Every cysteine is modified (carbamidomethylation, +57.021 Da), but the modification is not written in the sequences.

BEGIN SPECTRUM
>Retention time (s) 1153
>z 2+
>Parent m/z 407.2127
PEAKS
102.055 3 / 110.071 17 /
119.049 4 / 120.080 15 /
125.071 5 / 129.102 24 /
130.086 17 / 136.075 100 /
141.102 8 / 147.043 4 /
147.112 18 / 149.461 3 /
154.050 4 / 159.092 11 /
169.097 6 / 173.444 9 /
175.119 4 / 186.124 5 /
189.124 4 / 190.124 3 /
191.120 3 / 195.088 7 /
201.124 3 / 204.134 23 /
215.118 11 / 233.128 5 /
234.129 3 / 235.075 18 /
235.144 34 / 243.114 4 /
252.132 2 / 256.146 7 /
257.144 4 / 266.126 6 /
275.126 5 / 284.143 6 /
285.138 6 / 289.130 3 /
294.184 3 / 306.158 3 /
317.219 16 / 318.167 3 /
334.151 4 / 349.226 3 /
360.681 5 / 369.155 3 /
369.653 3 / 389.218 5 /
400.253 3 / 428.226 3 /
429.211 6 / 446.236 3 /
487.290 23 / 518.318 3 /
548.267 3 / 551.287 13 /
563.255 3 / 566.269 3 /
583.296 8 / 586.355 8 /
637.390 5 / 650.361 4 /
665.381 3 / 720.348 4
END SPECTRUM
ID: YVSM(+15.99)IGK [99%]
PTMs: oxidation on M4
Precursor mass error: +0.8 ppm
Share of listed intensity explained: 55%
Bond coverage: 5 of 6
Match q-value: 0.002
Species: Fusobacterium nucleatum
Neutral mass: 812.411 Da
Order not fixed by the main ion series: S3-M4
Peak labels: 147.11 [y1+], 204.13 [y2+], 317.22 [y3+], 551.29 [y5+], 650.36 [y6+], 129.10 [y1-H2O+], 130.09 [y1-NH3+], 186.12 [y2-H2O+], 400.25 [y4-CH4SO+], 487.29 [y5-CH4SO+], 586.36 [y6-CH4SO+], 235.14 [a2+], 235.08 [int. SM(+15.99)], 136.08 [imm. Y]

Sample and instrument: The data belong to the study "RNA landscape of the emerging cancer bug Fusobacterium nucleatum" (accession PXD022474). Source organism: Fusobacterium nucleatum subsp. nucleatum ATCC 23726. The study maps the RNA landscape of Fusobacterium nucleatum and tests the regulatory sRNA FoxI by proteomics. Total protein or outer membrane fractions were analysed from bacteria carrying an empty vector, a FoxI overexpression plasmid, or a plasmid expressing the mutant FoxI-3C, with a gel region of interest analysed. Sample conditions: strain: ATCC 23726. enzyme=trypsin. Fragmentation was carried out by HCD, with Orbitrap Fusion as the instrument.